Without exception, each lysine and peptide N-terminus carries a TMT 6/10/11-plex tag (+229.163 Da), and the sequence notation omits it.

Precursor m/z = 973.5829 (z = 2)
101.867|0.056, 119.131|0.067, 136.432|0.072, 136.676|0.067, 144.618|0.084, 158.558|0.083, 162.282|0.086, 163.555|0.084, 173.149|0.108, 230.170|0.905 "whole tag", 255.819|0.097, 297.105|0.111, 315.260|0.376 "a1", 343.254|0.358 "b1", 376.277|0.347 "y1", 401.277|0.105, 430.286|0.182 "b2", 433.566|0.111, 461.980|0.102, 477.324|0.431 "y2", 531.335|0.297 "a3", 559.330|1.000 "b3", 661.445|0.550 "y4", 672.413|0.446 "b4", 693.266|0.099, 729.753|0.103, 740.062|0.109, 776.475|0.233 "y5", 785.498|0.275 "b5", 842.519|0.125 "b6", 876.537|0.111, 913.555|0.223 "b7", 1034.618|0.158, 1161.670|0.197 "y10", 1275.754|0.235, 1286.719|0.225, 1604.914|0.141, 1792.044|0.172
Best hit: ISEILGAGTVDALTK
ID confidence: 0.99
Other candidates: -
Mods: only the fixed ones
Calculated monoisotopic mass: 1945.1501 Da
Matched intensity: 70%
Cleavages seen: 11 of 14
Protein match: Serpin B8 (SERPINB8, A0A8C0NEL7)
Residues whose order the peaks leave open: G8-V10, A12-L13

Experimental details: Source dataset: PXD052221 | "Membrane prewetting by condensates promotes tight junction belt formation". Species of origin: Canis lupus familiaris. Sample details: strain: MDCK-II. The protease used was trypsin. MS/MS acquired on Orbitrap Fusion Lumos.